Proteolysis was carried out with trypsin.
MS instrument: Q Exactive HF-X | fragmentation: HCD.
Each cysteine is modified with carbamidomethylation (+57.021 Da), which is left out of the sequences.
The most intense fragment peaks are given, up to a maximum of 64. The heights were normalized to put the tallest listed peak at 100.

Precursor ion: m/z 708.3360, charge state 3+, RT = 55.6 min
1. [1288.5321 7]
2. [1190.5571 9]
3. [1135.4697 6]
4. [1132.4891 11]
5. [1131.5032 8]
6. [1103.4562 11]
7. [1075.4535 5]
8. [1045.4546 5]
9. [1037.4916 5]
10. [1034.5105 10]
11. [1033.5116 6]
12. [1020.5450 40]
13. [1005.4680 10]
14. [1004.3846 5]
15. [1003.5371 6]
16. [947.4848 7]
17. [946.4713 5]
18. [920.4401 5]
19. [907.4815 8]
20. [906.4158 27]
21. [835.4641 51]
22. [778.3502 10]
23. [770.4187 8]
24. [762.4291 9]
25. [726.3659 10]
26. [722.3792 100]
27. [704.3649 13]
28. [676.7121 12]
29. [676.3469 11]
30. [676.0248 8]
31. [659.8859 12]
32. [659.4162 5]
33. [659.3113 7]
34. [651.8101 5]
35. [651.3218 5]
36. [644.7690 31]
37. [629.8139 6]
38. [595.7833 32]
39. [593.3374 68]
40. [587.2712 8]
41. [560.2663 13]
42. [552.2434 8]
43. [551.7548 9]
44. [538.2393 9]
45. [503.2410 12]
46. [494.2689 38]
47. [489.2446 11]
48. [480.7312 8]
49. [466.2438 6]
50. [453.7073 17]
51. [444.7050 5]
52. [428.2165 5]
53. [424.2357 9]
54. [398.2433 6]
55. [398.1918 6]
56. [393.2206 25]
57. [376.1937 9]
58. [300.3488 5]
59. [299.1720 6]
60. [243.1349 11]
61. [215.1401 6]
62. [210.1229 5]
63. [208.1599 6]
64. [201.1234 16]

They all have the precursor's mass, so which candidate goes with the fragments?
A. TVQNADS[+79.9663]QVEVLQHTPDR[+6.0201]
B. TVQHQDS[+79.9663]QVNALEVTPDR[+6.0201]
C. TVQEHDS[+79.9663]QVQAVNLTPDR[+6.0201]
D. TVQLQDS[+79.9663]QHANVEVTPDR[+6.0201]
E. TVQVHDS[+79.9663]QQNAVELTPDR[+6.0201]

B, TVQHQDS[+79.9663]QVNALEVTPDR[+6.0201]. A count of matched b and y ions gives 3 for A, 12 for B, 3 for C, 5 for D and 8 for E.

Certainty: 98%
Identified fragments: b2+ 201.1234; int(LE-CO) 215.1401; int(LE) 243.1349; int(NAL) 299.1720; y3-NH3+ 376.1937; y3+ 393.2206; int(VNAL) 398.2433; int(NALE) 428.2165; b8-H3PO4++ 453.7073; b4+ 466.2438; y4+ 494.2689; b9-H3PO4++ 503.2410; b10-H3PO4++ 560.2663; y5+ 593.3374; b11-H3PO4++ 595.7833; b11++ 644.7690; y6-H2O+ 704.3649; y6+ 722.3792; b7-H3PO4+ 778.3502; y7+ 835.4641; b8-H3PO4+ 906.4158; b8+ 1004.3846; b9-H3PO4+ 1005.4680; y9+ 1020.5450; a9+ 1075.4535; b9+ 1103.4562; b11-H3PO4+ 1190.5571; b11+ 1288.5321